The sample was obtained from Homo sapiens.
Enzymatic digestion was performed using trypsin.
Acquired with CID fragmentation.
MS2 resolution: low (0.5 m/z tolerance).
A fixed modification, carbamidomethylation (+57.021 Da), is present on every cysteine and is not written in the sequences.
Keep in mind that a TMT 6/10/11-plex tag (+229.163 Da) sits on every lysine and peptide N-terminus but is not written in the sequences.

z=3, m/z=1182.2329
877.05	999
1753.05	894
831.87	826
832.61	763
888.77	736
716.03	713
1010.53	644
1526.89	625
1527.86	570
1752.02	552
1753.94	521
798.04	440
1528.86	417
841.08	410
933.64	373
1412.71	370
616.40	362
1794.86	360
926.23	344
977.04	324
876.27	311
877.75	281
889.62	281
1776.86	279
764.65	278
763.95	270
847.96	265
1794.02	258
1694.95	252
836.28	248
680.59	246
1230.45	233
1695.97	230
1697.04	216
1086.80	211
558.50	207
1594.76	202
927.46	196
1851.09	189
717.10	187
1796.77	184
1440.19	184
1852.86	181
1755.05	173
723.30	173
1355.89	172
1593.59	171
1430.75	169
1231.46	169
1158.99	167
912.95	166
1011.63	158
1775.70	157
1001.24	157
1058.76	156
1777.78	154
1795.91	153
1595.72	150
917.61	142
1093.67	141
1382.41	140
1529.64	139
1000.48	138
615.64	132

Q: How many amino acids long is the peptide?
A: Residues: 28.

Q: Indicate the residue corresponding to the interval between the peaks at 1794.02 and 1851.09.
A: The difference is 57.07, which corresponds to glycine (G), residue mass 57.02.

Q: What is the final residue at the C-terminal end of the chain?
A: K = lysine.

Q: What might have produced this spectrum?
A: NSMHVDMADEAYSIGPAPSQQSYLSMEK - confident

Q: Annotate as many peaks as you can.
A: 558.50 is b8++, 680.59 is b10++, 716.03 is b11++, 723.30 is y4, 763.95 is y11++, 841.08 is b13++, 847.96 is y13++, 876.27 is y14++, 888.77 is b14-H2O++, 926.23 is b15++, 1001.24 is b17-H2O++, 1086.80 is y7, 1230.45 is b21++ or b9, 1412.71 is b11-H2O or y10-NH3, 1430.75 is b11, 1526.89 is y11, 1527.86 is y11 iso1, 1593.59 is b12, 1594.76 is b12 iso1, 1694.95 is y13, 1695.97 is y13 iso1, 1752.02 is y14, 1794.02 is b14, 1851.09 is b15

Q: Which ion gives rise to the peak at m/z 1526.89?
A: m/z 1526.89, ion y11, the last 11 residues (PSQQSYLSMEK), charge 1+.